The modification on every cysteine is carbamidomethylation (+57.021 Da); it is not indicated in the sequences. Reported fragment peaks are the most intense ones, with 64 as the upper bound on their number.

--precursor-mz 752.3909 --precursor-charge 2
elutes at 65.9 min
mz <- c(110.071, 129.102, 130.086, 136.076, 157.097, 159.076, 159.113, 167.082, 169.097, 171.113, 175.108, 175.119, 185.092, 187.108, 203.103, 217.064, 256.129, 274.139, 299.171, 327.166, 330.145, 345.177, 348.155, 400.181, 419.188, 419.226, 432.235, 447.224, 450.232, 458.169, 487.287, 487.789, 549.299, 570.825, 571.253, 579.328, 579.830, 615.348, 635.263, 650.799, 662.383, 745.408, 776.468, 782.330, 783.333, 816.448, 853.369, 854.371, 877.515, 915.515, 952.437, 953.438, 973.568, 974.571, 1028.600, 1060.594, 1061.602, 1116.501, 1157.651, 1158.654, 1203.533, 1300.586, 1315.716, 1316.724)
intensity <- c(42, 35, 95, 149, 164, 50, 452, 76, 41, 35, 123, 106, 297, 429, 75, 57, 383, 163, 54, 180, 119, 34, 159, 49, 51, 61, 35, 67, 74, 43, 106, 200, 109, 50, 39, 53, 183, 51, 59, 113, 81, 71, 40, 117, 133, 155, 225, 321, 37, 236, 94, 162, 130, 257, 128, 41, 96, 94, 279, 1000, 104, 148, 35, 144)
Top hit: GTEGMIVAAK(gg)WAR, 90%
Modifications: a diglycine remnant of ubiquitin on K10
Elemental formula: C65H106N20O19S
Mass error: +0.6 ppm
Cleavages seen: 7 of 12
Peak identities: {"159.076": "b2", "175.119": "y1", "432.235": "y3", "458.169": "b5-18", "571.253": "b6-18", "745.408": "y5", "816.448": "y6", "915.515": "y7", "1028.600": "y8"}
Looks chimeric with: SVSAPSPTLIVSTSR, charge 2, m/z 751.42; its peaks: b2 187.108, b3 274.139, b4 345.177, y4 450.232, y5 549.299, y6 662.383, y9 973.568, y10 1060.594, y11 1157.651, y13 1315.716

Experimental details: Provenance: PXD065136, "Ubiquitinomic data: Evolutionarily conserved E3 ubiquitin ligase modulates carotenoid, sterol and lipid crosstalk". Organism of origin: Phaffia rhodozyma. Recorded for this sample: strain: CBS 6938; material: cells; time: 12 h culture; extract: K-ε-GG ubiquitin remnant peptide enrichment. Peptides were generated by digestion with trypsin. MS instrument: Q Exactive HF-X | fragmentation: HCD.